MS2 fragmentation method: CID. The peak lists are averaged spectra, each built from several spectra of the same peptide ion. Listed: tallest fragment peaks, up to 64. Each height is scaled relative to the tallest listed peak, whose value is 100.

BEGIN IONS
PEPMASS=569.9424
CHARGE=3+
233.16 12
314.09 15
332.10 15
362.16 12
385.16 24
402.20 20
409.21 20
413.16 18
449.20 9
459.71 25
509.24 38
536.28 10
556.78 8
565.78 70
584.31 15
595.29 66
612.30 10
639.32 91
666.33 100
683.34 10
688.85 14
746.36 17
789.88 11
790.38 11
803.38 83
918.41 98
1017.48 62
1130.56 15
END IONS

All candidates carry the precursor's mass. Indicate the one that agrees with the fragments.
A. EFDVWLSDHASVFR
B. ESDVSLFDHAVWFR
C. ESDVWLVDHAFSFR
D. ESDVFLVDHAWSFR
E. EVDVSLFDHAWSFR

Option: D; peptide: ESDVFLVDHAWSFR.

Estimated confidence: 99%
Ions assigned:
314.09 b3-H2O
332.10 b3
362.16 internal-DVF
402.20 y6(2+)
409.21 y3
413.16 b4-H2O
449.20 internal-SDVF
459.71 y7(2+)
509.24 y8(2+)
556.78 y9-H2O(2+)
565.78 y9(2+)
595.29 y4
639.32 y10(2+)
666.33 y5
688.85 y11(2+)
746.36 y12(2+)
789.88 y13(2+)
790.38 b7
803.38 y6
918.41 y7
1017.48 y8
1130.56 y9